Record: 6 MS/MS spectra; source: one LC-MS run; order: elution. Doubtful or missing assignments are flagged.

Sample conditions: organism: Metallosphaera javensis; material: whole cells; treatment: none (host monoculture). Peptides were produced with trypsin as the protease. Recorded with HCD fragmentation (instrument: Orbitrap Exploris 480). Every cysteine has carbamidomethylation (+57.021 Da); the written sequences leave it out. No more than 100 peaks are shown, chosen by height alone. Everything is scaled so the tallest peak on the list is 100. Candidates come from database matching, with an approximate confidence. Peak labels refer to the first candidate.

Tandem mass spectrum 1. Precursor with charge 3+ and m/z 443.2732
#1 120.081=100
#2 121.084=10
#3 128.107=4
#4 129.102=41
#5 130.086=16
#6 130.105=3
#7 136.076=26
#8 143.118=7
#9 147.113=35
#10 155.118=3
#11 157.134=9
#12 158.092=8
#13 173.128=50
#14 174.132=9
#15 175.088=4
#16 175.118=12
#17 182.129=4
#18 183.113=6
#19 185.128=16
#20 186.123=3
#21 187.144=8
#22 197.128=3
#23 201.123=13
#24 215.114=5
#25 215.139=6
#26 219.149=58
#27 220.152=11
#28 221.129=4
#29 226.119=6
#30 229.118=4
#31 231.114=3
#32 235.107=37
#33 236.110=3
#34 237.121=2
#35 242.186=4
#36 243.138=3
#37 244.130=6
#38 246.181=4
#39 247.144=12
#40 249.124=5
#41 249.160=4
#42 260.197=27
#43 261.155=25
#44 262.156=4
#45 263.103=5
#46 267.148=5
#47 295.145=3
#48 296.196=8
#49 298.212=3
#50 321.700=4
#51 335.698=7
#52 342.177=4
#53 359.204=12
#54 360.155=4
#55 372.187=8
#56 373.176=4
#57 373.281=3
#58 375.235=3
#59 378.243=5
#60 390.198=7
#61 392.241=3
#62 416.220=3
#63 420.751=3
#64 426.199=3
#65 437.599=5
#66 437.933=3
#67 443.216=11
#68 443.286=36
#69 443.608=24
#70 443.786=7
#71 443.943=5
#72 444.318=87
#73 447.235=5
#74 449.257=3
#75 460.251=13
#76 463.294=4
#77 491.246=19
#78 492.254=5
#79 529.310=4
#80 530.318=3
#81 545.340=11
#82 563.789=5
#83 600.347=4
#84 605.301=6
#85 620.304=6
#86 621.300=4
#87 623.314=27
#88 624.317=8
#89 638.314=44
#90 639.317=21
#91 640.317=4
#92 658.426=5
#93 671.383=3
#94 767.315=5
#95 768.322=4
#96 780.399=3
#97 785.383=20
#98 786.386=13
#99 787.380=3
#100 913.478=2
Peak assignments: y1 +R (175.118); y3 +LS (375.235); y5 +GL (545.340); y6 +L (658.426); b5++ (335.698); b6++ +L (392.241); b7++ +G (420.751); y1-NH3 (158.092); p-NH3+++ (437.599); p-NH3+++ M+1 (437.933)
ID: RIEK[+14.0157]ELGLLSR - doubtful; RIEKE[+14.0157]LGLLSR - doubtful; RIE[+14.0157]KELGLLSR - doubtful
Too few site-determining ions to place the modification firmly.

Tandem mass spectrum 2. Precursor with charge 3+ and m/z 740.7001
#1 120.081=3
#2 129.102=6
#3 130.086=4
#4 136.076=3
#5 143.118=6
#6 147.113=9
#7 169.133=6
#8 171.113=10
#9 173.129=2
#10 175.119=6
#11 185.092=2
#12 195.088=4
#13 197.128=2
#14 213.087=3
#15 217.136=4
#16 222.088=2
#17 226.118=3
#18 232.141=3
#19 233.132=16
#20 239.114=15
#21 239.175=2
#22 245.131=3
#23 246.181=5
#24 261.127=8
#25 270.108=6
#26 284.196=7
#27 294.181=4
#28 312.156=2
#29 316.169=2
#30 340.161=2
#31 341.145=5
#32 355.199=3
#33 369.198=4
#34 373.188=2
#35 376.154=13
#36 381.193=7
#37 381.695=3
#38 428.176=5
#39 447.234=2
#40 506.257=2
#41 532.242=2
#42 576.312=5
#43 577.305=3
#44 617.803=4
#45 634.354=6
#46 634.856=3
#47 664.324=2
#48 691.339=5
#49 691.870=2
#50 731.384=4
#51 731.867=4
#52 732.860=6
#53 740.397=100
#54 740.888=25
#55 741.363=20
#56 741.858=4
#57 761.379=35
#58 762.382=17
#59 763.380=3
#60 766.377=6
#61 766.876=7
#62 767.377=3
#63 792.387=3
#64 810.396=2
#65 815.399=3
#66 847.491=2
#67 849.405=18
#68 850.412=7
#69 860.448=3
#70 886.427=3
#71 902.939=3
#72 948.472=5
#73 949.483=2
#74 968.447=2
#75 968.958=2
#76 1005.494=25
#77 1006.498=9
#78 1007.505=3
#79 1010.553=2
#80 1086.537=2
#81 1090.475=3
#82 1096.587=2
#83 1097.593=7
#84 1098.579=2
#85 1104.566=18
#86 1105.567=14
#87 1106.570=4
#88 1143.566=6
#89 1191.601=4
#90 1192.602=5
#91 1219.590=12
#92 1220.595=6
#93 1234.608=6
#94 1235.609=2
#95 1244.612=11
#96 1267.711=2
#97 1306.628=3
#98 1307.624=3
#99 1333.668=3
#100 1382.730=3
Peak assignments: y1 +R (175.119); y2 +G (232.141); y3 +H (369.198); y4 +H (506.257); y6 +SA (664.324); y7 +P (761.379); y7++ (381.193); y8 +V (860.448); y10 +PF (1104.566); y11 +S (1191.601); y12 +D (1306.628); y14++ +PQ (766.377); b2 +VA (171.113); b3 +I (284.196); a2 (143.118); internal AIM (316.169); internal PQD (341.145); internal VPSA (355.199); internal SPQD (428.176); imm F (120.081); y7++ M+1 (381.695); y7 M+1 (762.382); y7 M+2 (763.380); y14++ M+1 (766.876); y14++ M+2 (767.377); y10 M+1 (1105.567); y10 M+2 (1106.570); y11 M+1 (1192.602); y12 M+1 (1307.624)
ID: VAIMANSPQDSPFVPSAHHGR at M+2 - fairly confident
Share of listed intensity explained: 28%
Backbone bonds with an ion: 13 of 20

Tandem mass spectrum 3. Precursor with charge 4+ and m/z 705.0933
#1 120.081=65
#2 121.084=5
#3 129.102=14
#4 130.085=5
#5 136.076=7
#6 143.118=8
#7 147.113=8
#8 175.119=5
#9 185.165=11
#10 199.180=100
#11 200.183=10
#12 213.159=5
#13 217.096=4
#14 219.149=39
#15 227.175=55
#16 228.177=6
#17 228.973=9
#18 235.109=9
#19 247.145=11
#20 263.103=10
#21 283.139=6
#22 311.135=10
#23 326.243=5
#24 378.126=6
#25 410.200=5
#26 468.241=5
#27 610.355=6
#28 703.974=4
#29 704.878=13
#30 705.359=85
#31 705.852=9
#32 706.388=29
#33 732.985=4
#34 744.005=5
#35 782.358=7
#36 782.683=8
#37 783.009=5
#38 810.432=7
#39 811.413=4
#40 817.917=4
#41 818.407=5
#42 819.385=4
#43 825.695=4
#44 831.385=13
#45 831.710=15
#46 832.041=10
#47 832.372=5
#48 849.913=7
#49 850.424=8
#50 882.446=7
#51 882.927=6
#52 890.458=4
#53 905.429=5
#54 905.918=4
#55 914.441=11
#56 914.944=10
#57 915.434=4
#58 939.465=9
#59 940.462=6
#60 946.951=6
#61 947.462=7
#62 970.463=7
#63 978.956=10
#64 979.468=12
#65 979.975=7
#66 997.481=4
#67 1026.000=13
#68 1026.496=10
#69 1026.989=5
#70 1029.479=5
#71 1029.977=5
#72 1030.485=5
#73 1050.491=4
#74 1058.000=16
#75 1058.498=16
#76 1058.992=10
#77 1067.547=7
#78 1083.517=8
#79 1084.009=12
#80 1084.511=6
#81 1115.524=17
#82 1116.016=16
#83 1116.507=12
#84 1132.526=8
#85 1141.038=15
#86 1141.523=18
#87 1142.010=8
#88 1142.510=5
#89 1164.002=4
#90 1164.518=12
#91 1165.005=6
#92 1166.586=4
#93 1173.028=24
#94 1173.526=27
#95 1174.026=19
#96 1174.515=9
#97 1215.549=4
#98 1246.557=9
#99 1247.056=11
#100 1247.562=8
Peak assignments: y1 +K (147.113); y4 +YGT (468.241); y5 +K[+14.0157] (610.355); y7 +AE (810.432); y8 +E (939.465); y9 +Q (1067.547); y10 +V (1166.586); b2 +LI (227.175); y1-H2O (129.102); y1-NH3 (130.085); y9-NH3 (1050.491); b10-H2O (1115.524); a2 (199.180); internal FDD (378.126); imm F (120.081); imm Y (136.076); imm F M+1 (121.084); a2 M+1 (200.183); b2 M+1 (228.177); y8 M+1 (940.462)
ID: LIIFDDGTEENEKM[+15.9949]VQEAEK[+14.0157]YGTK - tentative

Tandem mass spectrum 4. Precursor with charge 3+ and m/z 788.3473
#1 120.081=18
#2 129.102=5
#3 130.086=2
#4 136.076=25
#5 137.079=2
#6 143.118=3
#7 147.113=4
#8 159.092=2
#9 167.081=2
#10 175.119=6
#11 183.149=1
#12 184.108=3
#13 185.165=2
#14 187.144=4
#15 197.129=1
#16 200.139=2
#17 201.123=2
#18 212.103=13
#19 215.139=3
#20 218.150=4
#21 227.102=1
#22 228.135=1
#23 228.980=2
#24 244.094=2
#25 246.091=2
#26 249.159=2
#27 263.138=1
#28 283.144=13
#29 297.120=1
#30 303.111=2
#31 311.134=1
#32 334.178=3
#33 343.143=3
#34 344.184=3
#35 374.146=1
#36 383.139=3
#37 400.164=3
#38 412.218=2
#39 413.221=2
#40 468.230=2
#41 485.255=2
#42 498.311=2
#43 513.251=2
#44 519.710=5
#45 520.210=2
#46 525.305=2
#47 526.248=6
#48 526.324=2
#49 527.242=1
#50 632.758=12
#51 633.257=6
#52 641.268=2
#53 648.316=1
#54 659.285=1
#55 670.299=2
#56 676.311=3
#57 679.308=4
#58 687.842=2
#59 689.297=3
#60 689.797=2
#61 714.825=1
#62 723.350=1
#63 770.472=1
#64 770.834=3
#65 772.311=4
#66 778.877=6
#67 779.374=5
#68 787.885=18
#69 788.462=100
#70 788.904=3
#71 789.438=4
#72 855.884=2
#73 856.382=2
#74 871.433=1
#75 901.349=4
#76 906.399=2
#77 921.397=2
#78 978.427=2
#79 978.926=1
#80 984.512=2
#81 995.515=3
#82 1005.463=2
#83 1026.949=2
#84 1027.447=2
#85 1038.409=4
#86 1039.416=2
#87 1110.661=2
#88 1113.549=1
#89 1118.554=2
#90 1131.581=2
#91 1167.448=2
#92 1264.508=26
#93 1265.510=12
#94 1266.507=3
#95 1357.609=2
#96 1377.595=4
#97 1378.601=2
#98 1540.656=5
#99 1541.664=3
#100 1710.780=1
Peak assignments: no ion series assigned
ID: unidentified

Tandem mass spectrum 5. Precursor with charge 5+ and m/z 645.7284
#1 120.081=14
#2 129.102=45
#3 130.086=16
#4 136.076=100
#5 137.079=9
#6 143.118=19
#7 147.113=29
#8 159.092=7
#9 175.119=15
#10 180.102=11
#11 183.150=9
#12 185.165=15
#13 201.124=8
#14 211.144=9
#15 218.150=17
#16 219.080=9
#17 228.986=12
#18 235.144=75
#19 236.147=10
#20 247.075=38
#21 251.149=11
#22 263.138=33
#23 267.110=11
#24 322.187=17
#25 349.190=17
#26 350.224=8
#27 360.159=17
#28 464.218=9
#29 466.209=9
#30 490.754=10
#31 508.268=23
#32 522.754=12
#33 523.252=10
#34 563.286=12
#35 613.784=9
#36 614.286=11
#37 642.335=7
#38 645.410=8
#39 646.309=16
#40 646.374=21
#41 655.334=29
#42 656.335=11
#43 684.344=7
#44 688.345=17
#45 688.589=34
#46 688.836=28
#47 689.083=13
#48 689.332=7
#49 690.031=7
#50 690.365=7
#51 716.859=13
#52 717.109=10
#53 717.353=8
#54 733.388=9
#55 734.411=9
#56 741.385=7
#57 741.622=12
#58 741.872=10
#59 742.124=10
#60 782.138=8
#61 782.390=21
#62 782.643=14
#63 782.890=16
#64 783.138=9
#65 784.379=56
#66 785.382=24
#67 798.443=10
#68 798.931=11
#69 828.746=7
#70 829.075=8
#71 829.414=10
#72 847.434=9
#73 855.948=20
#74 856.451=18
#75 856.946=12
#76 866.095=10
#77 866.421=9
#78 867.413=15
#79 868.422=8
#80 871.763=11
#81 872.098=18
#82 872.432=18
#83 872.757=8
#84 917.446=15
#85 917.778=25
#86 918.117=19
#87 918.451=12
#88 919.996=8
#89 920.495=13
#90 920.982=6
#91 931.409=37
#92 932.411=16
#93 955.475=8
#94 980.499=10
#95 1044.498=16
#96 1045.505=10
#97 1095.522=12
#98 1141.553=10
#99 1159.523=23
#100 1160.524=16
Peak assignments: y1 +K (147.113); y2 +A (218.150); y3 +M (349.190); y4 +D (464.218); y5 +V (563.286); y7 +GL (733.388); y8 +N (847.434); y10 +FF (1141.553); y11++ +K[+14.0157] (642.335); y13++ +AL (734.411); y14++ +Q (798.443); y15++ +D (855.948); y16++ +K (919.996); y18+++ +TQ (690.031); y21+++ +WDD (828.746); y22+++ +E (871.763); y23+++ +H (917.446); b2 +VY (263.138); b6 (741.385); y1-H2O (129.102); y1-NH3 (130.086); y2-NH3 (201.124); a2 (235.144); internal FFNG (466.209); imm F (120.081); imm Y (136.076); imm W (159.092); imm Y M+1 (137.079); a2 M+1 (236.147); y18+++ M+1 (690.365); y21+++ M+1 (829.075); y21+++ M+2 (829.414); y15++ M+1 (856.451); y15++ M+2 (856.946); y22+++ M+1 (872.098); y22+++ M+2 (872.432); y23+++ M+1 (917.778); y23+++ M+2 (918.117); y23+++ M+3 (918.451); y16++ M+1 (920.495)
ID: VYVIHEWDDTQKDQALK[+14.0157]FFNGLVDMAK - fairly confident
Precursor error: +1.4 ppm
Share of listed intensity explained: 44%
Backbone bonds with an ion: 18 of 26

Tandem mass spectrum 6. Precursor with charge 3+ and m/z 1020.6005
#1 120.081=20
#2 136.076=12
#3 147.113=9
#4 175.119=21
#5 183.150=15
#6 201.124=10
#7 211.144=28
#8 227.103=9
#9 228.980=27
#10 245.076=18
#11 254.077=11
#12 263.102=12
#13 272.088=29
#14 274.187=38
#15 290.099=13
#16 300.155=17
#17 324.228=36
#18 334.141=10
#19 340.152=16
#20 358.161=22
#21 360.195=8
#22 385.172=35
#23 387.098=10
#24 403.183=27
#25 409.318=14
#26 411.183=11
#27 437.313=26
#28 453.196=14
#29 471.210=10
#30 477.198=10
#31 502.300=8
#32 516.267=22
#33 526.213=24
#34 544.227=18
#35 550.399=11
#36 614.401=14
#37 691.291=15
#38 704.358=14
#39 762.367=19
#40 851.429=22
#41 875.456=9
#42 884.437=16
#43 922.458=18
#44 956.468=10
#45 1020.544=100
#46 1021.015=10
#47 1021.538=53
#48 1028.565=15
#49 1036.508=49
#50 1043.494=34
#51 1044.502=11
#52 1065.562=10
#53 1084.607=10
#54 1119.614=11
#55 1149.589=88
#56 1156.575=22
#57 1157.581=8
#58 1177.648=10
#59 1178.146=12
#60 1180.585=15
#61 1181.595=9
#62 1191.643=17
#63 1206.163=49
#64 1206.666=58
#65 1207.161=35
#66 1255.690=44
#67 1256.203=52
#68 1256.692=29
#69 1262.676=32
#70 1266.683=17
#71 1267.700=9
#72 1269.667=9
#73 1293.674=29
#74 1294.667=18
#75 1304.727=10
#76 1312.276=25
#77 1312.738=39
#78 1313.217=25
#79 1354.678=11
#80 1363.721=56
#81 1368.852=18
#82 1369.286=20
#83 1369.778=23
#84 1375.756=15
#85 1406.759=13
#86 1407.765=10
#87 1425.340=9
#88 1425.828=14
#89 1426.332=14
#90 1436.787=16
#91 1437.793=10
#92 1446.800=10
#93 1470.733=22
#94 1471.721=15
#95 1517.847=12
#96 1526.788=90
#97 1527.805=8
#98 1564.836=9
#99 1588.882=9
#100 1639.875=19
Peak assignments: no ion series assigned
ID: none found